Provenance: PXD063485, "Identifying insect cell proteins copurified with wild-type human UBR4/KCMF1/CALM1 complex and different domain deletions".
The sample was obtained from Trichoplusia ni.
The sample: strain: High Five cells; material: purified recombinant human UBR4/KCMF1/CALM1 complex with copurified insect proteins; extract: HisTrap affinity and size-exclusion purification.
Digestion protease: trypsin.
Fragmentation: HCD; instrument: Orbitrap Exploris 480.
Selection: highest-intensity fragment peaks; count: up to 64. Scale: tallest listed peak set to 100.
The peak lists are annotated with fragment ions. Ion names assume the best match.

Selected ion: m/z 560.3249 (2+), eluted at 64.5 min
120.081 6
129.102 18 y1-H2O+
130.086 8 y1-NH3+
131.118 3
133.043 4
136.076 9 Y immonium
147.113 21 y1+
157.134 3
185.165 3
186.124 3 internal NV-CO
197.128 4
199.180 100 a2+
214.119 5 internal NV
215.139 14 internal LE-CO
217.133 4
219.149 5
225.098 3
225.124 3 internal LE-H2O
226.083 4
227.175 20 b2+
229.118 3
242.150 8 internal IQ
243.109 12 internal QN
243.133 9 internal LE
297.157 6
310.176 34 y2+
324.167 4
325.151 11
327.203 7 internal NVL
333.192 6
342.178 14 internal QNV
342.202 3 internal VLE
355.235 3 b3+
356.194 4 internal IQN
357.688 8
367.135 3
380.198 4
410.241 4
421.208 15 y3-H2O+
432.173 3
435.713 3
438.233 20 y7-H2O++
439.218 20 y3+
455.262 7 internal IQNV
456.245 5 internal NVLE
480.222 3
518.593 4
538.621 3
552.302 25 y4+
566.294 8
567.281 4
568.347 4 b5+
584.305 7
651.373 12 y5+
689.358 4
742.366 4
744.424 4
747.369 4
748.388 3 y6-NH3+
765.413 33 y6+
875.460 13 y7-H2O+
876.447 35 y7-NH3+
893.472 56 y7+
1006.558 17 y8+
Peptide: IIQNVLEYK
Estimated probability: 99%
Not ruled out: none close
Calculated monoisotopic mass: 1118.6336 Da; Mass error: +1.5 ppm; Cleavages seen: 8 of 8; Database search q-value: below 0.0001; Measured neutral mass: 1118.635 Da